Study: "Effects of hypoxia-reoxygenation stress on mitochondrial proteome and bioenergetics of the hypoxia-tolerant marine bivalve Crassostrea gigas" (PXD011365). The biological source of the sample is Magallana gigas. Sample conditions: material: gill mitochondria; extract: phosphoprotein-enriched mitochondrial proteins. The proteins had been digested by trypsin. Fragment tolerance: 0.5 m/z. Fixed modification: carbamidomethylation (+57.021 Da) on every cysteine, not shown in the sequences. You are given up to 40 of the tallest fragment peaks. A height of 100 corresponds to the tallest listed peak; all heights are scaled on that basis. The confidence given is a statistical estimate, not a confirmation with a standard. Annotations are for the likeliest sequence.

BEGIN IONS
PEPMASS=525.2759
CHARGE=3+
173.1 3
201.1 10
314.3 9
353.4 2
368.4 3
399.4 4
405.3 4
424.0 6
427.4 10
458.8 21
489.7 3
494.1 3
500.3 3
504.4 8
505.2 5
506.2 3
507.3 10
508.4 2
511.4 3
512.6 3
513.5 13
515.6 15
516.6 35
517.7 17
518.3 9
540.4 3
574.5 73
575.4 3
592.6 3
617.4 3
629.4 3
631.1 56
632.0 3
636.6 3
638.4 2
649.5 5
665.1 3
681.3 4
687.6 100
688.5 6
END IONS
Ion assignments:
574.5	y10++
631.1	y11++
687.6	y12++
458.8	y12+++
201.1	b2
314.3	b3
427.4	b4
540.4	b5
636.6	b6-H2O
173.1	a2
Proposed sequence: AELILNNASTKEDR
How sure: 0.90
Modifications: none
Chemical formula: C65H112N20O25
Error: -3.1 ppm
Cleavages seen: 4 of 13
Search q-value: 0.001
Observed mass: 1572.806 Da
Stretches of unproven order: A1-E2, N6-R14